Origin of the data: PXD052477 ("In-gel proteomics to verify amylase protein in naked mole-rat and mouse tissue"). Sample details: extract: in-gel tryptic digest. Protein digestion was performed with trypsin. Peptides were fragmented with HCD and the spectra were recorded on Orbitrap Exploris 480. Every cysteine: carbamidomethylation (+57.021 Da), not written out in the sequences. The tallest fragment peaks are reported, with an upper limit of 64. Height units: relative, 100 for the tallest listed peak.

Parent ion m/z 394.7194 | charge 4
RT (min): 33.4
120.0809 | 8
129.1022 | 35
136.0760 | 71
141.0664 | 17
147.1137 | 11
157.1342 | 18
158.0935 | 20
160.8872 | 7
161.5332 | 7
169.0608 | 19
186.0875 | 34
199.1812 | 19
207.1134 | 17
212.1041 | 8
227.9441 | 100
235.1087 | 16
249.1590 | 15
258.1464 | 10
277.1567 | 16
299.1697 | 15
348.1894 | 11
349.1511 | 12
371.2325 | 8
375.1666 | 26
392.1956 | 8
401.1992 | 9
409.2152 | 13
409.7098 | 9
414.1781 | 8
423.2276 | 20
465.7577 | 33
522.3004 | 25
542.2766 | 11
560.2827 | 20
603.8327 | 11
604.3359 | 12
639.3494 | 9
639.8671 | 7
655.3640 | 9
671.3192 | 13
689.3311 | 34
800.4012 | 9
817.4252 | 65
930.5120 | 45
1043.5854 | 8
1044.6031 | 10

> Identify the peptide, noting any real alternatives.
IANAYIIKEHFEK (prob. 0.99)

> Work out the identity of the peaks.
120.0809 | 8 [immonium F]
129.1022 | 35 [y1-H2O]
136.0760 | 71 [immonium Y]
141.0664 | 17 [n/a]
147.1137 | 11 [y1]
157.1342 | 18 [a2]
158.0935 | 20 [int AN-CO]
160.8872 | 7 [n/a]
161.5332 | 7 [n/a]
169.0608 | 19 [n/a]
186.0875 | 34 [int AN]
199.1812 | 19 [n/a]
207.1134 | 17 [int AY-CO]
212.1041 | 8 [n/a]
227.9441 | 100 [n/a]
235.1087 | 16 [int AY]
249.1590 | 15 [int YI-CO]
258.1464 | 10 [y2-H2O]
277.1567 | 16 [int YI]
299.1697 | 15 [b3]
348.1894 | 11 [n/a]
349.1511 | 12 [int NAY]
371.2325 | 8 [int IKE]
375.1666 | 26 [n/a]
392.1956 | 8 [n/a]
401.1992 | 9 [n/a]
409.2152 | 13 [y6(2+)]
409.7098 | 9 [n/a]
414.1781 | 8 [int EHF]
423.2276 | 20 [y3]
465.7577 | 33 [y7(2+)]
522.3004 | 25 [y8(2+)]
542.2766 | 11 [y4-H2O]
560.2827 | 20 [y4]
603.8327 | 11 [y9(2+)]
604.3359 | 12 [y9(2+) 13C]
639.3494 | 9 [y10(2+)]
639.8671 | 7 [n/a]
655.3640 | 9 [n/a]
671.3192 | 13 [y5-H2O]
689.3311 | 34 [y5]
800.4012 | 9 [y6-NH3]
817.4252 | 65 [y6]
930.5120 | 45 [y7]
1043.5854 | 8 [y8]
1044.6031 | 10 [n/a]

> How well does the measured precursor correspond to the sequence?
The calculated m/z is 394.7187, so the error is +1.8 ppm.

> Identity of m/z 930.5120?
The ion at m/z 930.5120 is y7, corresponding to the last 7 residues (IKEHFEK), charge 1+.

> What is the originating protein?
Regulator of microtubule dynamics protein 1 (Rmdn1, A0AAX6P2C1, Heterocephalus glaber), residues 183 to 195; it is shared, with other genes numbering 1.

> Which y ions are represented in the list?
y1, y3, y4, y5, y6, y7, y8, y9 and y10.